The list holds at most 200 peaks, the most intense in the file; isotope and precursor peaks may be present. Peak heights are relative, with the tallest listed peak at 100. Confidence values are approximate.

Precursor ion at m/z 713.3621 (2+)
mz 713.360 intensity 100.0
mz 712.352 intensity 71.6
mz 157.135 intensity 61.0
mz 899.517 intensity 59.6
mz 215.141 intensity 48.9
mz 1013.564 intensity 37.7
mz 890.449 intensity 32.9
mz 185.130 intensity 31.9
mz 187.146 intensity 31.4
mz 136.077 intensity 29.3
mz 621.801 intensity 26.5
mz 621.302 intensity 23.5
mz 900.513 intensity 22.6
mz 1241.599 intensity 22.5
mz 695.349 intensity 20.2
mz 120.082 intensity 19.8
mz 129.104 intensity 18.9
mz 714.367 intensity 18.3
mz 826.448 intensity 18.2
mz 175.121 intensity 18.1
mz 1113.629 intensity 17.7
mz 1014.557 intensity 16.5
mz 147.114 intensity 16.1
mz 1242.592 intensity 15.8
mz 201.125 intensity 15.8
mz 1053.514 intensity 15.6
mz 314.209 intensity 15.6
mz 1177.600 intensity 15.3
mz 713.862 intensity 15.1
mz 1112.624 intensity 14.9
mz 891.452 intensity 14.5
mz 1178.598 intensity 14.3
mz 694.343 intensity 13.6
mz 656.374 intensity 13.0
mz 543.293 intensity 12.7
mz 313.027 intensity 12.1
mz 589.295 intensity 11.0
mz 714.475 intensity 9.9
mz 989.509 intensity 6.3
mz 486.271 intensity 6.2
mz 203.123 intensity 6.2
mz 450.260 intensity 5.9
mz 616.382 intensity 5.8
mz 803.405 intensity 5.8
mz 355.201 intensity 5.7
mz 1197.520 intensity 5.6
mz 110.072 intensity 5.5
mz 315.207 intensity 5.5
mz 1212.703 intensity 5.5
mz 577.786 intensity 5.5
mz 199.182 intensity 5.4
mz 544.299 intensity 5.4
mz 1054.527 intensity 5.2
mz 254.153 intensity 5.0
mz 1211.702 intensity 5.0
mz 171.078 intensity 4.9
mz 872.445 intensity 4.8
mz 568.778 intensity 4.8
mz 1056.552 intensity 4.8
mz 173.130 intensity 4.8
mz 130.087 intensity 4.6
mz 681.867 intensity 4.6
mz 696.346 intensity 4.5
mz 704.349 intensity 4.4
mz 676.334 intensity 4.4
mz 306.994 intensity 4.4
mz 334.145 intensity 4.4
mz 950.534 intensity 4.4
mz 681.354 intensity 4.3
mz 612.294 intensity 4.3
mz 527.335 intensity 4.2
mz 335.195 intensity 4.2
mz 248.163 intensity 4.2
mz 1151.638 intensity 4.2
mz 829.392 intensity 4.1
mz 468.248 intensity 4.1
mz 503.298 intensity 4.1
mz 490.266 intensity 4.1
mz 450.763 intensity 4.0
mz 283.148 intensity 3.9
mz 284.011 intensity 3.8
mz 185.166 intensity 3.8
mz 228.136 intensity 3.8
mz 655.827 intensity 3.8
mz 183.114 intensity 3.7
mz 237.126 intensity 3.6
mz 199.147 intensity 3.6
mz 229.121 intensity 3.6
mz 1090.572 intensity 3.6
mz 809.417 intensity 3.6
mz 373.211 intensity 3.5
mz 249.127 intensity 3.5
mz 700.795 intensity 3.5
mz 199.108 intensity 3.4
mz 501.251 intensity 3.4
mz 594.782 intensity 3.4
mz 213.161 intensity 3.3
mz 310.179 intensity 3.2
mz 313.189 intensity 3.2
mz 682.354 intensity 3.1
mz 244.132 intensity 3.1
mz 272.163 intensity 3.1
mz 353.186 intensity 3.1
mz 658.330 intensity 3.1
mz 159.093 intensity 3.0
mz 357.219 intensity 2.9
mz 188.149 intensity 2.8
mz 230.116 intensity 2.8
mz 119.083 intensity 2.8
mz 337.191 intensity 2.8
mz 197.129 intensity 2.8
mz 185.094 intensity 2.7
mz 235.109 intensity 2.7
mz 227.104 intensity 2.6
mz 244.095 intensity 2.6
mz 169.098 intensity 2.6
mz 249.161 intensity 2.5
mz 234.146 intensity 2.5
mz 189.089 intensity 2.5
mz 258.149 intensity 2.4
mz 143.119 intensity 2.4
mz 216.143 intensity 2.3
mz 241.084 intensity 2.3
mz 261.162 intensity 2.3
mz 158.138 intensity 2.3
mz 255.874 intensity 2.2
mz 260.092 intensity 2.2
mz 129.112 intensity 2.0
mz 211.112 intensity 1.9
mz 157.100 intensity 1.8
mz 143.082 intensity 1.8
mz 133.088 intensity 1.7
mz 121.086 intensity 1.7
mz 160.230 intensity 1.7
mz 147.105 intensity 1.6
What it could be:
1. AISTYSM[Oxidation]LGHTTK (high)
Mods: oxidation on M7
Theoretical neutral mass: 1424.6970 Da
Matched intensity: 44%
Source protein: General transcription and DNA repair factor IIH helicase/translocase subunit XPB (ERCC3, P19447)
Species: Homo sapiens
Assigned peaks:
110.072	immonium H
129.104	y_1-H2O
130.087	y_1-NH3
136.077	immonium Y
147.114	y_1
157.135	a_2
158.138	a_2 isotope
185.130	b_2
248.163	y_2
254.153	b_3-H2O
272.163	b_3
355.201	b_4-H2O
373.211	b_4
486.271	y_4
543.293	y_5
544.299	y_5 isotope
568.778	y_10-H2O²⁺
577.786	y_10²⁺
612.294	y_11-H2O²⁺
621.302	y_11²⁺
621.801	y_11²⁺ isotope
656.374	y_6
713.360	precursor²⁺
713.862	precursor²⁺ isotope
714.367	precursor²⁺ 2nd isotope
826.448	y_8-CH4SO
872.445	y_8-H2O
890.449	y_8
891.452	y_8 isotope
989.509	y_9-CH4SO
1053.514	y_9
1177.600	y_11-CH4SO
1178.598	y_11-CH4SO isotope
1241.599	y_11
1242.592	y_11 isotope

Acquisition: Sample from Homo sapiens. MS/MS fragmentation: HCD.